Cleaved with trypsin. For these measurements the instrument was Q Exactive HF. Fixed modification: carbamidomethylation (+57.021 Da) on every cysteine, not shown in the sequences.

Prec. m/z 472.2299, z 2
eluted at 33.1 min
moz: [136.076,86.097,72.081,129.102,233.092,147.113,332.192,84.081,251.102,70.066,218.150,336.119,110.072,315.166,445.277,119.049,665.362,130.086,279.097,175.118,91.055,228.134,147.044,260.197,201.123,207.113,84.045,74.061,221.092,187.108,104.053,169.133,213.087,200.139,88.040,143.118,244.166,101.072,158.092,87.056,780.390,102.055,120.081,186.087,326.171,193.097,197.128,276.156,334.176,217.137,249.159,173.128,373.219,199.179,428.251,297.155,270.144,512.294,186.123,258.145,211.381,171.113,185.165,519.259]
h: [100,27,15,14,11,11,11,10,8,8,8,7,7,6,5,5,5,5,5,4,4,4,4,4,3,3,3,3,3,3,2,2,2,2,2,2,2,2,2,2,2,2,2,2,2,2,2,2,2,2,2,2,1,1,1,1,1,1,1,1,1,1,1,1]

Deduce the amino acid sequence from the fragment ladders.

Charge 2+ and m/z 472.2299 put the neutral mass of the precursor at 942.445 Da.

y-ion ladder, read starting at the C-terminus, from H2O plus a proton (19.018):
y1 147.113: +128.095 = K
y2 218.150: +71.037 = A
y3 332.192: +114.042 = N
y4 445.277: +113.085 = L/I
y6 665.362: +220.085 = a gap, perhaps G + Y
y7 780.390: +115.028 = D
Spacing between the final y ion and MH+: 163.06 = Y

b ions, from the N-terminus, starting at a proton (1.007):
b2 279.097: +278.090 = a gap, perhaps D + Y, or F + M, or M + M(+15.99)
b3 336.119: +57.022 = G

Given the precursor mass, the b ion at 336.119 and the y ion at 445.277 break bonds that are 163.06 apart: Y

The matching sequence is YDGYINAK, which has a calculated mass of 942.445 Da. Telling L from I takes more than these masses.

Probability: 0.99
Assigned peaks:
- 84.081: Imm-K-NH3
- 86.097: Imm-L/I
- 87.056: Imm-N
- 88.040: Imm-D
- 129.102: y1-H2O
- 130.086: y1-NH3
- 136.076: Imm-Y
- 147.113: y1
- 158.092: int NA-CO
- 186.087: int NA
- 193.097: int GY-CO
- 200.139: y2-H2O
- 201.123: y2-NH3
- 218.150: y2
- 221.092: int GY
- 228.134: int IN
- 251.102: a2
- 279.097: b2
- 315.166: y3-NH3
- 332.192: y3
- 334.176: int GYI
- 336.119: b3
- 428.251: y4-NH3
- 445.277: y4
- 665.362: y6
- 780.390: y7